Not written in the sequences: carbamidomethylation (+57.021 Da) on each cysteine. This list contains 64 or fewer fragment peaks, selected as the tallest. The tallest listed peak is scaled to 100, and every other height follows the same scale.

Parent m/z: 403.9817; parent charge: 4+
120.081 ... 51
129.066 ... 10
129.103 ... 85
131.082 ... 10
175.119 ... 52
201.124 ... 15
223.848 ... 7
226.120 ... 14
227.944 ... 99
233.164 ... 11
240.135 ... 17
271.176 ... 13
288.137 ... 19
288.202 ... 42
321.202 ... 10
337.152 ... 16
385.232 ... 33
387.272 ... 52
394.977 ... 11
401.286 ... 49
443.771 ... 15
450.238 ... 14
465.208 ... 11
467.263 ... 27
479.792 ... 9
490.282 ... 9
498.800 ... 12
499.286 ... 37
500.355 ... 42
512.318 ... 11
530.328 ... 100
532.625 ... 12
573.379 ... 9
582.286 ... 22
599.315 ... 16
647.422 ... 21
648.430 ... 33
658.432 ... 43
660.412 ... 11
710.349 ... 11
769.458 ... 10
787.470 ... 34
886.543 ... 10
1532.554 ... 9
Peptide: QNKLDQVEKELLR
Chance of being right: 99%
Modifications: none
Monoisotopic mass: 1611.8944 Da
Share of listed intensity explained: 48%
Bonds covered: 8 of 12
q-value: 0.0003
Order not fixed by the main ion series: Q1-D5
Fragment matches: {"y4": 530.328, "y1": 175.119, "y3": 401.286, "y5": 658.432, "y2": 288.202, "y8-NH3++": 499.286, "y6": 787.470, "y6-H2O++": 385.232, "b4-NH3": 467.263, "b5-NH3": 582.286, "b5": 599.315, "y7++": 443.771, "y2-NH3": 271.176, "y8-H2O++": 498.800, "y4-H2O": 512.318, "b6-NH3": 710.349, "y5-NH3++": 321.202, "y7": 886.543, "y6-H2O": 769.458}

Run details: Species listed for the study: Mus musculus and Heterocephalus glaber. Sample details: extract: in-gel tryptic digest. Protein cleavage by trypsin. These are HCD spectra acquired on Orbitrap Exploris 480.